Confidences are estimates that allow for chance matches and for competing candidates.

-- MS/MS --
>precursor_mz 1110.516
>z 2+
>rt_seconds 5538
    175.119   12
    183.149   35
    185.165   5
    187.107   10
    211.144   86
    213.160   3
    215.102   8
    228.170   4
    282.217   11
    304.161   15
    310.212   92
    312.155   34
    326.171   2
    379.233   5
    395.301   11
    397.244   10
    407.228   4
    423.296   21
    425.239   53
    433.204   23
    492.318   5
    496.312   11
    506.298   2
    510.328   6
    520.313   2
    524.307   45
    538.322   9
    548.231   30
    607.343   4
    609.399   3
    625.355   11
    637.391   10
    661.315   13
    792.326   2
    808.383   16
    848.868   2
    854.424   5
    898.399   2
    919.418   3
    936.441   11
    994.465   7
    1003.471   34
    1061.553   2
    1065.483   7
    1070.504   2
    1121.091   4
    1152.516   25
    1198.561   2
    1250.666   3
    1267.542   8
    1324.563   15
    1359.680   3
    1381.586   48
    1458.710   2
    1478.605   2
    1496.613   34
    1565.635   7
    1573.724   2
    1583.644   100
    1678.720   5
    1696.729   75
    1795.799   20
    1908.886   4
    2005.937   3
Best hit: DVPLVISDGGDSEQFIDEER, 0.80; DVPLVISDGGDSEQFLDEER, 0.15
Interpreted peaks, assuming the first:
| m/z | ion |
|---|---|
| 175.119 | y1 |
| 183.149 | int. PL-CO |
| 185.165 | int. LV-CO |
| 187.107 | a2 |
| 211.144 | int. PL |
| 213.160 | int. LV |
| 215.102 | b2 |
| 304.161 | y2 |
| 310.212 | int. VPL |
| 312.155 | b3 |
| 397.244 | a4 |
| 407.228 | b4-H2O |
| 423.296 | int. PLVI |
| 425.239 | b4 |
| 433.204 | y3 |
| 496.312 | a5 |
| 506.298 | b5-H2O |
| 510.328 | int. PLVIS |
| 524.307 | b5 |
| 548.231 | y4 |
| 609.399 | a6 |
| 625.355 | int. PLVISD |
| 637.391 | b6 |
| 661.315 | y5 |
| 792.326 | y14 2+ |
| 808.383 | y6 |
| 848.868 | y15 2+ |
| 898.399 | y16 2+ |
| 919.418 | y7-NH3 |
| 936.441 | y7 |
| 994.465 | y18-H2O 2+ |
| 1003.471 | y18 2+ |
| 1065.483 | y8 |
| 1152.516 | y9 |
| 1267.542 | y10 |
| 1324.563 | y11 |
| 1381.586 | y12 |
| 1478.605 | y13-H2O |
| 1496.613 | y13 |
| 1565.635 | y14-H2O |
| 1583.644 | y14 |
| 1678.720 | y15-H2O |
| 1696.729 | y15 |
| 1795.799 | y16 |
| 1908.886 | y17 |
| 2005.937 | y18 |

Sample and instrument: The sample analysed here came from Homo sapiens. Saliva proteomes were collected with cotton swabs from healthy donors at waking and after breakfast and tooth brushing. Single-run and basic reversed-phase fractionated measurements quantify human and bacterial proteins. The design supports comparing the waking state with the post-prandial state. Recorded for this sample: material: saliva; clinical group: healthy; fraction: 8. Frag. method: HCD.